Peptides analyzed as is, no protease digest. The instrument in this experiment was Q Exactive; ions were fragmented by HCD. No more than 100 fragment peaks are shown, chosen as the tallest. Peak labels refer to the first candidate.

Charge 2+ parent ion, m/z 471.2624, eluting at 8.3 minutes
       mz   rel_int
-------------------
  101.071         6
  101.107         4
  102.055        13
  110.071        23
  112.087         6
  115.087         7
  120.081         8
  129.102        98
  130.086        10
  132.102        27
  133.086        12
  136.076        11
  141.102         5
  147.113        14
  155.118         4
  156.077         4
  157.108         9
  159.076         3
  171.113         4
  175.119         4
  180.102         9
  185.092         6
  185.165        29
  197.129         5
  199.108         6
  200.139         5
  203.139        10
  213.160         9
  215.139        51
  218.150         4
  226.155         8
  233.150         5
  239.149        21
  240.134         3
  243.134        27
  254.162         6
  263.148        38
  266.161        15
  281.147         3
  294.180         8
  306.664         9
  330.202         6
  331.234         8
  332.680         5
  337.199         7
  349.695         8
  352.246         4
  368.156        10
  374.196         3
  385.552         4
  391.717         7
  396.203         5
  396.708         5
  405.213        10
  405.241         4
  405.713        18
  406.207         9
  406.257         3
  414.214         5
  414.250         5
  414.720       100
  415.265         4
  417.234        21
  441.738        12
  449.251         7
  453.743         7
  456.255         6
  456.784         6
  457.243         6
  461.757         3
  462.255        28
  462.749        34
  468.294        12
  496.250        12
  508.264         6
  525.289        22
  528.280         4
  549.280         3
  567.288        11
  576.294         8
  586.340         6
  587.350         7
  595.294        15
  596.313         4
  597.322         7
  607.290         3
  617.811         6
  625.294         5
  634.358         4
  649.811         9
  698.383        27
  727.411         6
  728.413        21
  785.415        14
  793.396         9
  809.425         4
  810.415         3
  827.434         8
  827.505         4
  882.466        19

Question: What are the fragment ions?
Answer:
132.10 → y1
233.15 → y2
330.20 → y3
417.23 → y4
785.42 → y7
254.16 → b2
525.29 → b4
263.15 → b4^2
306.66 → b5^2
810.42 → b7
405.71 → b7^2
215.14 → y2-18
508.26 → b4-17
595.29 → b5-17
793.40 → b7-17
396.71 → b7-18^2
462.26 → p-18^2
462.75 → p-17^2
112.09 → imm(R-17)

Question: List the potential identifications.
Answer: RPRDSPTL
ID confidence: 99%

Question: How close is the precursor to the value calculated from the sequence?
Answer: Taking 471.2618 as the calculated m/z, the error equals +1.3 ppm.

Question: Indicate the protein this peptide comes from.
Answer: Endoplasmic reticulum transmembrane helix translocase (ATP13A1, Q9HD20), residues 895 to 902.

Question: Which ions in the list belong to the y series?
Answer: y1, y2, y3, y4 and y7.

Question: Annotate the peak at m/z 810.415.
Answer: m/z 810.415 is b7: the first 7 residues (RPRDSPT), charge 1+.